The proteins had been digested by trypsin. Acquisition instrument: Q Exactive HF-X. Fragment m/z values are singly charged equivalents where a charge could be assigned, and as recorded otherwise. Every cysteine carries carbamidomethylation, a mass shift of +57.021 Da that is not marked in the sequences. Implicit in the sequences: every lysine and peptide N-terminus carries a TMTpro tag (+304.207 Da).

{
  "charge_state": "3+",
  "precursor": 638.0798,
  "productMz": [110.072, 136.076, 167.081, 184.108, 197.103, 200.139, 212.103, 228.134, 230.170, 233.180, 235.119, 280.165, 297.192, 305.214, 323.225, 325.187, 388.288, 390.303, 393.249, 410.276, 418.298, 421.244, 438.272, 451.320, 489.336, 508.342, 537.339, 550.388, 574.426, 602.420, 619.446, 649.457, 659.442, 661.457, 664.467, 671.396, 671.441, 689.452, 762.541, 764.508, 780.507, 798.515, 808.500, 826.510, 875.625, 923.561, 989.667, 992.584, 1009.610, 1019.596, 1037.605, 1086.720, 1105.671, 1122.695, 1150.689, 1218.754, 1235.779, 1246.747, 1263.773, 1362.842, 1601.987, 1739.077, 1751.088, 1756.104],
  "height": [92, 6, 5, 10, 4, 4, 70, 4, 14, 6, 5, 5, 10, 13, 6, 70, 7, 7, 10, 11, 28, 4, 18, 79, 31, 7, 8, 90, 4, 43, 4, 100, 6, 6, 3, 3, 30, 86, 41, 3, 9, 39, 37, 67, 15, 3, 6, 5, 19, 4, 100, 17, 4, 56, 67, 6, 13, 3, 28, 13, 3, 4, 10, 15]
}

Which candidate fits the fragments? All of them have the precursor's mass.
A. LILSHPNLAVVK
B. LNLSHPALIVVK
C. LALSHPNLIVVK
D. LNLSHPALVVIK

C, sequence LALSHPNLIVVK. Matched b and y ions by option: 6 for A, 10 for B, 17 for C and 6 for D.

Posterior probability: 0.99
Ions assigned: imm(H) at 110.07, int. PN-CO at 184.11, int. NL-CO at 200.14, int. PN at 212.10, int. NL at 228.13, int. HP at 235.12, tag ion at 305.21, int. PNL at 325.19, a1 at 390.30, b1 at 418.30, int. PNLI at 438.27, y1 at 451.32, b2 at 489.34, int. PNLIV at 537.34, y2 at 550.39, a3 at 574.43, b3 at 602.42, y3 at 649.46, a4 at 661.46, b4-H2O at 671.44, b4 at 689.45, y4 at 762.54, a5 at 798.52, b5-H2O at 808.50, b5 at 826.51, y5 at 875.63, b6 at 923.56, y6 at 989.67, a7 at 1009.61, b7-H2O at 1019.60, b7 at 1037.61, y7 at 1086.72, a8 at 1122.70, b8 at 1150.69, a9 at 1235.78, b9-NH3 at 1246.75, b9 at 1263.77, b10 at 1362.84